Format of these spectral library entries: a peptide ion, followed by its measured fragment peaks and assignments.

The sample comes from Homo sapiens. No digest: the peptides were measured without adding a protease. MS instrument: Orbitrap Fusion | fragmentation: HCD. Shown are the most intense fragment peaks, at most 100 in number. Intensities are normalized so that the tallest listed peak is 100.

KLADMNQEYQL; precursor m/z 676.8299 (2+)
  91.054  3
  101.071  16 imm(Q)
  102.055  9 imm(E)
  104.053  7 imm(M)
  110.071  17
  119.049  3
  120.081  24
  129.066  3
  129.102  24
  132.102  14 y1
  136.076  98 imm(Y)
  143.118  12
  155.117  3
  171.113  3
  173.478  5
  173.488  3
  177.033  3
  181.097  8
  185.128  3 int. LA
  197.128  14
  197.165  3
  219.134  4
  224.175  3 b2-H2O
  226.082  5
  231.044  8
  237.135  5
  239.114  3
  242.150  40 y2-H2O
  242.186  5 b2
  243.109  8 int. NQ
  243.134  27 y2-NH3
  247.108  8
  258.108  5 int. QE
  260.161  30 y2
  275.103  7
  292.130  21 int. YQ
  295.213  4 b3-H2O
  300.156  5 int. LAD
  313.224  12 b3
  337.171  3 b6++
  338.182  7
  355.125  4
  356.192  4
  372.152  6 int. NQE
  382.245  5
  401.199  4 b7++
  403.161  3 int. QEY-H2O
  406.197  8 y3-NH3
  410.240  4 b4-H2O
  421.173  4 int. QEY
  423.224  10 y3
  428.251  15 b4
  432.155  3 int. ADMN
  437.251  4
  455.262  4
  465.721  8 b8++
  518.202  4
  527.212  5
  533.255  3
  547.254  11 b9++
  552.269  3 y4
  555.767  10
  559.292  18 b5
  560.214  4
  597.286  7
  602.277  3 b10-H2O++
  602.770  14 b10-NH3++
  609.300  3
  611.283  100 b10++
  612.263  20
  618.223  3
  627.312  6
  630.264  4
  639.270  6
  656.308  6 b6-NH3
  659.808  3
  667.777  4
  667.825  13 precursor-H2O++
  668.319  32 precursor-NH3++
  673.334  12 b6
  689.256  3
  690.360  6
  784.368  8 b7-NH3
  794.367  5 y6
  801.393  29 b7
  888.337  3
  902.436  4 a8
  906.343  6
  912.430  4 b8-H2O
  913.412  13 b8-NH3
  930.435  82 b8
  1035.394  3
  1040.440  3 y8
  1053.413  3
  1065.505  5 a9
  1075.483  4 b9-H2O
  1076.473  6 b9-NH3
  1093.497  77 b9
  1204.540  3 b10-NH3
  1221.557  14 b10
Probability correct: 99%

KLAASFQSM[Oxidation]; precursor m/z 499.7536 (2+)
  84.044  14 imm(Q-NH3)
  84.081  96 imm(K-NH3)
  86.096  16 imm(L/I)
  101.071  14 imm(Q)
  101.107  5 a1
  102.055  6 y1-CH4SO
  110.071  4
  115.087  2 int. AA-CO
  120.081  34 imm(F)
  129.066  5
  129.102  72
  130.050  5
  138.055  2
  143.081  3 int. AA
  148.042  4 y1-H2O
  149.027  6
  153.066  4
  154.050  8
  155.118  10
  159.077  3 int. AS
  165.102  4
  166.053  87 y1
  171.076  20
  171.113  6
  173.092  3
  173.482  12
  173.490  3
  181.060  2
  183.149  3
  185.128  5 int. LA
  187.071  2
  189.087  29 y2-CH4SO
  195.111  2
  197.129  2
  197.165  11
  198.087  3
  207.113  10 int. SF-CO
  212.103  3 int. AAS-H2O
  214.191  4 a2
  218.048  3
  224.176  9 b2-H2O
  225.160  3 b2-NH3
  230.113  3 int. AAS
  235.075  16 y2-H2O
  235.107  4 int. SF
  242.187  10 b2
  253.070  3
  253.085  100 y2
  256.166  3 int. LAA
  276.135  9 int. FQ
  282.108  5
  288.135  4
  295.213  5 b3-H2O
  296.197  4 b3-NH3
  313.224  14 b3
  325.222  2
  346.107  7
  356.264  3 a4
  359.172  5
  363.134  7 y3-H2O
  363.167  6 int. SFQ
  364.118  10 y3-NH3
  376.155  3
  377.182  4 int. AASF
  381.144  14 y3
  384.261  30 b4
  434.202  3 int. ASFQ
  443.298  3 a5
  453.283  8 b5-H2O
  458.748  7
  471.292  23 b5
  481.744  2
  482.235  5
  490.707  4
  490.747  43 precursor-H2O++
  491.824  3
  493.175  5
  505.241  5
  528.213  11 y4
  537.251  2
  547.143  3
  590.366  5 a6
  600.349  6 b6-H2O
  615.244  22 y5
  618.310  3
  618.361  23 b6
  635.388  7
  655.331  2
  686.283  12 y6
  701.406  2
  718.425  5 a7
  724.311  3
  728.406  4 b7-H2O
  729.395  5 b7-NH3
  739.433  4
  746.419  60 b7
  757.319  8 y7
  798.420  3
  815.437  3 b8-H2O
  833.451  37 b8
Probability correct: 99%

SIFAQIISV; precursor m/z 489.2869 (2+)
  84.044  6 imm(Q-NH3)
  86.096  84 imm(L/I)
  87.055  3
  89.060  9
  101.071  18 imm(Q)
  114.091  1
  116.107  3
  118.086  39 y1
  120.081  25 imm(F)
  128.107  5
  132.102  9
  133.086  7
  143.118  2
  159.113  23
  173.128  83 a2
  173.482  3
  177.112  2
  183.077  2
  183.113  2 b2-H2O
  187.108  8 y2-H2O
  187.144  2
  189.123  2
  191.118  9 int. FA-CO
  197.128  3
  199.180  5 int. II-CO
  200.103  12 int. AQ
  201.123  44 b2
  205.118  100 y2
  213.087  2
  214.155  4 int. QI-CO
  215.139  2
  219.113  13 int. FA
  219.134  9
  227.175  5 int. II
  233.165  2 int. IF-CO
  236.139  3
  241.191  2
  242.150  4 int. QI
  243.134  3
  261.160  1 int. IF
  269.186  2
  296.197  3
  303.170  3
  313.187  5 int. AQI
  314.207  4
  318.202  8 y3
  320.181  3
  326.171  3
  330.181  5 b3-H2O
  330.690  2
  344.181  2
  347.171  27 int. FAQ
  348.192  16 b3
  355.234  2 int. QII
  360.192  1
  387.232  5
  391.234  2 a4
  401.218  7 b4-H2O
  407.229  2
  415.234  4
  416.193  2
  419.229  10 b4
  421.743  3
  425.240  2
  426.271  2 int. AQII
  430.747  5
  431.286  7 y4
  432.260  3
  436.257  2
  460.255  12 int. IFAQ
  471.275  2
  472.287  2
  480.801  7
  514.304  2
  519.292  2 a5
  526.288  1
  529.277  12 b5-H2O
  545.345  2
  547.288  16 b5
  559.345  2 y5
  573.339  11
  615.349  3
  625.334  2
  630.384  2 y6
  632.377  3 a6
  639.372  1
  642.361  20 b6-H2O
  660.371  37 b6
  729.393  2
  740.417  3
  741.425  3
  745.459  2 a7
  755.443  14 b7-H2O
  758.428  2
  759.436  3 y7-H2O
  773.454  20 b7
  776.439  2
  777.448  10 y7
  842.475  8 b8-H2O
  860.486  5 b8
Probability correct: 99%

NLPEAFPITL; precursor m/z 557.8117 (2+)
  84.044  21 imm(E-H2O)
  84.081  87
  86.096  100 imm(L/I)
  87.055  5 a1
  101.071  5
  102.055  9 imm(E)
  110.071  7
  115.087  4
  120.081  25 imm(F)
  129.102  69
  132.102  40 y1
  136.076  16
  141.102  6
  155.118  13
  173.477  6
  173.487  8
  183.113  12
  183.149  20 int. LP-CO
  187.144  11
  197.129  6
  199.108  11 int. PE-CO
  200.140  66 a2
  201.124  5
  211.144  15 int. LP
  215.139  12 y2-H2O
  227.103  28 int. PE
  228.135  36 b2
  233.150  91 y2
  243.134  7
  245.129  6 int. FP
  294.182  4 int. PIT-H2O
  298.140  49 int. PEA
  312.192  12 int. PIT
  325.187  9 b3
  378.700  4
  385.199  4
  417.214  14
  425.277  7 y4-H2O
  429.235  4
  435.243  6
  443.287  51 y4
  445.209  22 int. PEAF
  470.467  4
  492.264  13
  499.788  6
  525.267  14 b5
  533.393  6
  534.923  4
  535.548  6
  535.657  5
  535.769  5
  535.881  4
  542.262  8 int. PEAFP
  544.322  4
  548.109  4
  550.543  4
  552.902  5
  553.429  4
  554.989  4
  555.527  6
  555.621  6
  556.188  5
  565.465  4
  569.304  5
  569.709  5
  569.836  5
  569.889  6
  570.461  4
  573.213  5
  575.248  4
  576.581  4
  578.509  4
  582.166  8
  582.545  4
  584.261  4
  587.328  4
  590.355  11 y5
  594.536  8
  596.676  4
  599.302  5
  603.635  4
  607.180  5
  619.246  4
  630.252  4
  631.712  5
  643.085  4
  644.340  9 a6
  655.346  10 int. PEAFPI
  669.633  4
  672.336  63 b6
  685.247  6
  700.406  5
  756.393  17
  769.390  4 b7
  865.446  8 b8-NH3
  882.473  49 b8
  887.488  36 y8
  982.384  4
  983.384  7
  983.519  12 b9
Probability correct: 99%